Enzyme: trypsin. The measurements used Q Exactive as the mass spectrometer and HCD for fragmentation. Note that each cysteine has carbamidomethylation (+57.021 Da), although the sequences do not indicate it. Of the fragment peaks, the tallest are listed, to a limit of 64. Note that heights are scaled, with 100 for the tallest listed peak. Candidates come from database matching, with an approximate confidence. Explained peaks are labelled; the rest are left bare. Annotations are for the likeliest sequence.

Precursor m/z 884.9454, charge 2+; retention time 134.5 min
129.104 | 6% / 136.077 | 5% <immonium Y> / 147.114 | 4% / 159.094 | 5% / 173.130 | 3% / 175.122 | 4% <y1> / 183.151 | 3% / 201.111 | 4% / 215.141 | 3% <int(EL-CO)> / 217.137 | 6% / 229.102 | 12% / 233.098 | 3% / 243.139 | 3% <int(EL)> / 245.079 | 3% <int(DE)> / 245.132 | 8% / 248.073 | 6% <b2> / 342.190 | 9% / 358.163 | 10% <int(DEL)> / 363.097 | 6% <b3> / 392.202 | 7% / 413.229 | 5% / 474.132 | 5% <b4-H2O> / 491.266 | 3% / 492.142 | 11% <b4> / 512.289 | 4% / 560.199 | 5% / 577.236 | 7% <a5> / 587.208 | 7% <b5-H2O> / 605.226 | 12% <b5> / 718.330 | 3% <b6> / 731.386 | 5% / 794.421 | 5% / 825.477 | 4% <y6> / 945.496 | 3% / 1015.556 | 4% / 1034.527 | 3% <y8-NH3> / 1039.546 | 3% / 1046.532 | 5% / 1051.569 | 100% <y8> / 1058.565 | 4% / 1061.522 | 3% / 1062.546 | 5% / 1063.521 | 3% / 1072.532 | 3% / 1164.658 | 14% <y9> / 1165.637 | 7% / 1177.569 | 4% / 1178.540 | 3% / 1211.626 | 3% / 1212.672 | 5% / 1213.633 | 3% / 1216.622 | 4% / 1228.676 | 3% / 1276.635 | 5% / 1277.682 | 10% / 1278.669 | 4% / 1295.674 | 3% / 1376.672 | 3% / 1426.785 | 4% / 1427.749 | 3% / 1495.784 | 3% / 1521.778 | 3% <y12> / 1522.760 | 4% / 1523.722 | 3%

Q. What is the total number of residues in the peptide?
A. It contains 14 residues.

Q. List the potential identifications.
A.
  SCDELIPEYLNFIR	0.99

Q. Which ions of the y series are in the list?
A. y1, y6, y8, y9 and y12.

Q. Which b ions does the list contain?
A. b2, b3, b4, b5 and b6.